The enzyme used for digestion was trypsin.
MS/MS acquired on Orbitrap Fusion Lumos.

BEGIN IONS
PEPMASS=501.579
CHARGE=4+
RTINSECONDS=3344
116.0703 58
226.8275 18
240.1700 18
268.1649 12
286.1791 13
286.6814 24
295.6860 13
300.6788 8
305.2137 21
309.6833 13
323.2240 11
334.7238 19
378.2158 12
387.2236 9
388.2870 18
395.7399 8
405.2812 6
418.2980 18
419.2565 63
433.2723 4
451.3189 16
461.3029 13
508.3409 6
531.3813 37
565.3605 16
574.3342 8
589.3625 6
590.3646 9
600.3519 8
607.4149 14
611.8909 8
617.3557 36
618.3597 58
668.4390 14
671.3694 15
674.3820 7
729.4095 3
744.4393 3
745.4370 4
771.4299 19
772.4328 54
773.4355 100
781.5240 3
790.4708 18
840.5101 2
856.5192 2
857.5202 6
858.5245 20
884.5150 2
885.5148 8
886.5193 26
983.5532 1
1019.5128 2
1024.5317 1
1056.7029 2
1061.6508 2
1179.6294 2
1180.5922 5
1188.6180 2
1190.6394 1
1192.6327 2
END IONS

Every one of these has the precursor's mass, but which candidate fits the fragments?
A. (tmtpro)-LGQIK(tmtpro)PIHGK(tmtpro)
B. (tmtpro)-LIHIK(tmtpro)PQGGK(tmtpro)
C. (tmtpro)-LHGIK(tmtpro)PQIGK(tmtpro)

B fits best.

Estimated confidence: high
Assignments:
| m/z | ion |
|---|---|
| 451.3189 | y(1) |
| 508.3409 | y(2) |
| 565.3605 | y(3) |
| 790.4708 | y(5) |
| 395.7399 | y(5)++ |
| 611.8909 | y(6)++ |
| 418.2980 | b(1) |
| 531.3813 | b(2) |
| 668.4390 | b(3) |
| 334.7238 | b(3)++ |
| 781.5240 | b(4) |
| 607.4149 | b(5)++ |
| 405.2812 | b(5)+++ |
| 387.2236 | y(5)-NH3++ |
| 305.2137 | intact tag |